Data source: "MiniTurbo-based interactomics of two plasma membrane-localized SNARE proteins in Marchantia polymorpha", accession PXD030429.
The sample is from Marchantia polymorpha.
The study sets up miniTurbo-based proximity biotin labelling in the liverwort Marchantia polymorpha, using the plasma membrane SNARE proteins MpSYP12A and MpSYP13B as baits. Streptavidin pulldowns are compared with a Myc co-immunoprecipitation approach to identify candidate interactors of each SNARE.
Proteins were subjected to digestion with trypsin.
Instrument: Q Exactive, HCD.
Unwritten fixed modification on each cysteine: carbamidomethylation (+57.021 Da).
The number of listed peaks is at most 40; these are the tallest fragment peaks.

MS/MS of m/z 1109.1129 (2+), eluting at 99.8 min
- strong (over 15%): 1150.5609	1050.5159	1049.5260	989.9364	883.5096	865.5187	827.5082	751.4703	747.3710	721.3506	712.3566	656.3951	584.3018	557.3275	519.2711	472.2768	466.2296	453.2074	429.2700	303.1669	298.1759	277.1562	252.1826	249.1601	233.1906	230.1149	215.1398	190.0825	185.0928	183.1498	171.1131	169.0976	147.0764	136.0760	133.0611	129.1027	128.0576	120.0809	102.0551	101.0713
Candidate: TTLLQVLGGLATPTNGTIYIGN
Probability correct: 0.90
Mods: none; Formula: C99H165N25O32; Theoretical neutral mass: 2216.2052 Da; Precursor mass error: +2.7 ppm; Matched intensity: 42%; Backbone bonds with an ion: 10 of 21; Protein: ABC transporter domain-containing protein (AXG93_4031s1360, A0A176WDU5); Residues: 130-151; Observed mass: 2216.211 Da; Peptide ends: one end was not made by the enzyme; Order taken from the database: T1-L4, L7-G9, L10-A11, P13-I18
Fragment annotation:
- 101.0713: Q immonium
- 133.0611: y1
- 136.0760: Y immonium
- 185.0928: b2-H2O
- 190.0825: y2
- 298.1759: b3-H2O
- 303.1669: y3
- 429.2700: b4
- 466.2296: y4
- 557.3275: b5
- 584.3018: PTNGTI internal
- 656.3951: b6
- 751.4703: b7-H2O
- 865.5187: b9-H2O
- 883.5096: b9
- 1049.5260: y10
- 1150.5609: y11